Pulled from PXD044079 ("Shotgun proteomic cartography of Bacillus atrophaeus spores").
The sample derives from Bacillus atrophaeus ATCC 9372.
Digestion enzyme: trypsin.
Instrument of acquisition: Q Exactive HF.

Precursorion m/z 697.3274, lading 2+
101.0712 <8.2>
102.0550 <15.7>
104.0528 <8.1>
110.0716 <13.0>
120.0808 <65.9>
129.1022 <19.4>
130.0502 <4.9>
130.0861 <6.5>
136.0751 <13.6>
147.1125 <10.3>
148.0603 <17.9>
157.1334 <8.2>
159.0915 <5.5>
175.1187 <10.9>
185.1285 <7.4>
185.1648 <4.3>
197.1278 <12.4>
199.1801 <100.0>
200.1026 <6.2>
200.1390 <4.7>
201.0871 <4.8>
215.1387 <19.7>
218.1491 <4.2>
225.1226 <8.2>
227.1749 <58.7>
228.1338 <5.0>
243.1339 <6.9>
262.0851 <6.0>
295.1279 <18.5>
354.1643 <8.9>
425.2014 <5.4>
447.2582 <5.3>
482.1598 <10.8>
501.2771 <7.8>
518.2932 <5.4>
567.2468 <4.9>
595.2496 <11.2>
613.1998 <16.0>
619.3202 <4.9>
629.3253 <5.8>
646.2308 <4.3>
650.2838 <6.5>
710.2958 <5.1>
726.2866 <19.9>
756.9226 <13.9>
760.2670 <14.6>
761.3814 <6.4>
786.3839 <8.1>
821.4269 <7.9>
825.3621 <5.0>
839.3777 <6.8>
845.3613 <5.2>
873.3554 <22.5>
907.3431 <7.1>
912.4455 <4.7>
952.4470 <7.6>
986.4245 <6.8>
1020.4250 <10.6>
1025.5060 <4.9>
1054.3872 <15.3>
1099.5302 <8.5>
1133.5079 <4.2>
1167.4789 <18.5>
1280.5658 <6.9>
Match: ILINDDHMFFE [secure, 99%]
Modified residues: none; Calculated mass: 1392.6384 Da; Cleavages seen: 8 of 10; Taxon: Bacillus atrophaeus; Observed mass: 1392.640 Da; Residues the ladder does not order: N4-D6
Labelled peaks: {"E immonium": 102.06, "M immonium": 104.05, "H immonium": 110.07, "F immonium": 120.08, "y1-H2O+": 130.05, "y1+": 148.06, "a2+": 199.18, "internal IN-CO": 200.14, "b2+": 227.17, "internal IN": 228.13, "y2+": 295.13, "internal NDDH": 482.16, "y5+": 710.30, "b7+": 821.43, "b8+": 952.45, "y8+": 1054.39, "b9+": 1099.53, "y9+": 1167.48, "y10+": 1280.57}